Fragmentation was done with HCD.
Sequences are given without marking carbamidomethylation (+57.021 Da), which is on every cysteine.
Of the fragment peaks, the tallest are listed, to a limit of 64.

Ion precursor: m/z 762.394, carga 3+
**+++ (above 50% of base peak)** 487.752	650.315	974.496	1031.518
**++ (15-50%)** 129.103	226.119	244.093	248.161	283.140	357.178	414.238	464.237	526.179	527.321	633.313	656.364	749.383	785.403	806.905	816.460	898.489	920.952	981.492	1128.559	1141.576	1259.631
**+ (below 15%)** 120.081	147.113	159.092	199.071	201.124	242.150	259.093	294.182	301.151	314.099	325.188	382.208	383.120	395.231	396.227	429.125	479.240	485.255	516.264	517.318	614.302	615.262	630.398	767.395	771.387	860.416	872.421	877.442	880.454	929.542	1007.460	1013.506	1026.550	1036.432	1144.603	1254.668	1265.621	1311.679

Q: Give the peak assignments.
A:
147.113,y1 +K
248.161,y2 +T
464.237,y4 +SE
650.315,y5 +W
749.383,y6 +V
877.442,y7 +Q
974.496,y8 +P
487.752,y8^2
1031.518,y9 +G
516.264,y9^2
1144.603,y10 +L
1259.631,y11 +D
301.151,b3 +GDK
414.238,b4 +I
527.321,b5 +I
656.364,b6 +E
785.403,b7 +E
898.489,b8 +L
1026.550,b9 +Q
1141.576,b10 +D
1254.668,b11 +L
1311.679,b12 +G
129.103,y1-H2O
860.416,y7-NH3
479.240,y8-NH3^2
1013.506,y9-H2O
806.905,y14-NH3^2
283.140,b3-H2O
396.227,b4-H2O
767.395,b7-H2O
226.119,PQ internal
242.150,LQ internal
244.093,QD internal
259.093,EE internal
325.188,PQV internal
357.178,LQD internal
382.208,GPQV internal
159.092,Imm-W

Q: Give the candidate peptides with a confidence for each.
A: GDKIIEELQDLGPQVWSETK [near certain]
Another precursor seems to contribute: ESDDPMAYIHFTAEGEVTFK, 3+, precursor 763.01. Ions: y2 294.182, y3 395.231, y9 981.492, y10 1128.559, y11 1265.621